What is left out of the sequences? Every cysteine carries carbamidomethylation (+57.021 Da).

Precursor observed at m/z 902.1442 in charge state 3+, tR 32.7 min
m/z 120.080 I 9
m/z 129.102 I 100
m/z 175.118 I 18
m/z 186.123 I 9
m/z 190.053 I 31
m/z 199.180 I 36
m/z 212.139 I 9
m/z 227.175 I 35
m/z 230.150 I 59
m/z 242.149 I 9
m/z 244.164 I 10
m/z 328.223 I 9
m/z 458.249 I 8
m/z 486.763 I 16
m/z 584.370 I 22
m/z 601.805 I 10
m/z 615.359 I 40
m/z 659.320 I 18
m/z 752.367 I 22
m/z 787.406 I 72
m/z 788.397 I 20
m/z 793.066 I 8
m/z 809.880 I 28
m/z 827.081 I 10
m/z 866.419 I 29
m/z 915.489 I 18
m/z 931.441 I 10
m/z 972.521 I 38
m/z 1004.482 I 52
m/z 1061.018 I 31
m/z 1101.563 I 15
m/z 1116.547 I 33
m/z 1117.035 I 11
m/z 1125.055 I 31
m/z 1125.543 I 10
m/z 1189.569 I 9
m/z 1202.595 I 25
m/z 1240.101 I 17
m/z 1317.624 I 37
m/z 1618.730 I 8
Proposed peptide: ILTKQLFEIDSVDTEGKGDIQQAR
Confidence: very high, 99%
PTMs: none
Mass error: +1.1 ppm
Backbone bonds with an ion: 16 of 23
Protein: BAG family molecular chaperone regulator 5 (BAG5, Q9UL15)
Organism: Homo sapiens
Order not fixed by the main ion series: F7-E8, S11-V12, G18-D19, I20-A23
Ion assignments:
m/z 120.080: imm(F)
m/z 175.118: y1+
m/z 186.123: internal GK
m/z 199.180: a2+
m/z 212.139: internal TK-H2O
m/z 227.175: b2+
m/z 230.150: internal TK
m/z 242.149: internal QL
m/z 328.223: b3+
m/z 458.249: y8++
m/z 486.763: y9++
m/z 584.370: b5+
m/z 601.805: y11++
m/z 615.359: y5+
m/z 659.320: y12++
m/z 752.367: y14++
m/z 787.406: y7+
m/z 793.066: y21+++
m/z 809.880: y15++
m/z 866.419: y16++
m/z 915.489: y8+
m/z 972.521: y9+
m/z 1004.482: y18++
m/z 1061.018: y19++
m/z 1101.563: y10+
m/z 1116.547: y20-NH3++
m/z 1125.055: y20++
m/z 1202.595: y11+
m/z 1317.624: y12+
m/z 1618.730: y15+

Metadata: This sample is of Homo sapiens origin. The sample: material: ejaculated spermatozoa. Proteolytic enzyme: trypsin. Ion dissociation was performed by HCD.